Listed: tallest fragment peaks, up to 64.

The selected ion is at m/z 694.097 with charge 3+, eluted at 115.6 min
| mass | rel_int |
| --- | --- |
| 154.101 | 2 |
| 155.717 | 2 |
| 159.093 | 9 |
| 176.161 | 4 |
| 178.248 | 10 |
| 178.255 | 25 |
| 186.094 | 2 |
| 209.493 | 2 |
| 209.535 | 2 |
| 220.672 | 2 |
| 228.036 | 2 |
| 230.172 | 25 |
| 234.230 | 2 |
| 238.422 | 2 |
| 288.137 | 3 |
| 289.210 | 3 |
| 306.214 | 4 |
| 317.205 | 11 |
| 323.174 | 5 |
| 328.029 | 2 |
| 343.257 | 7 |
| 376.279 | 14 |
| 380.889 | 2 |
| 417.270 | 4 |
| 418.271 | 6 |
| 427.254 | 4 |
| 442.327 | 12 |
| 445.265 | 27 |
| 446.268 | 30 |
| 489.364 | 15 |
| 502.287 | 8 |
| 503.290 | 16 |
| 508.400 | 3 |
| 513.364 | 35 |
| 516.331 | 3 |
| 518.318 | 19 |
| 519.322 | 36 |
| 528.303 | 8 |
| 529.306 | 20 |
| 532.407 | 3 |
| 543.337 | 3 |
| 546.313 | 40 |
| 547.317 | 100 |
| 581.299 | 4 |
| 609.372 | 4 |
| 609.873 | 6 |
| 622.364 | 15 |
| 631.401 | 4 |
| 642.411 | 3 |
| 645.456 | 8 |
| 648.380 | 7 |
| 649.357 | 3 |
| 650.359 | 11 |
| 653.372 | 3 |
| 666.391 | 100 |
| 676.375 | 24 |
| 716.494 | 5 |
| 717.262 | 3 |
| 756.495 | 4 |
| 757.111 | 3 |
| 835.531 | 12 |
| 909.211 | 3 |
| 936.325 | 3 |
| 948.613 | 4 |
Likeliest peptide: (+229.16)-LVAPPQITWEAGVLK(+229.16), probability 99%
Monoisotopic mass: 2079.2498 Da | Share of listed intensity explained: 19% | Organism: Desulfitobacterium hafniense | Measured neutral mass: 2079.269 Da
Peaks accounted for:
ion	m/z
y1 +K(+229.16)	376.28
y2 +L	489.36
y4 +GV	645.46
y5 +A	716.49
b1 +(+229.16)-L	343.26
b2 +V	442.33
b3 +A	513.36
b6 +PPQ	835.53
b7 +I	948.61
imm(W)	159.09
cleaved tag	230.17

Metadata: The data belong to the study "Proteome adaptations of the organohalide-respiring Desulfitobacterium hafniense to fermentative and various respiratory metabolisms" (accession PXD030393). organism=Desulfitobacterium hafniense DCB-2. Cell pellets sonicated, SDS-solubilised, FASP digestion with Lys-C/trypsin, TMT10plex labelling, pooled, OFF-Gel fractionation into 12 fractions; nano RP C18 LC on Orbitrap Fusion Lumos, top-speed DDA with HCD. Conditions of this sample: strain: DCB-2; material: cells; extract: OFF-Gel peptide fraction; fraction: 07. Proteolysis: trypsin. The measurements used Orbitrap Fusion Lumos as the mass spectrometer and HCD for fragmentation.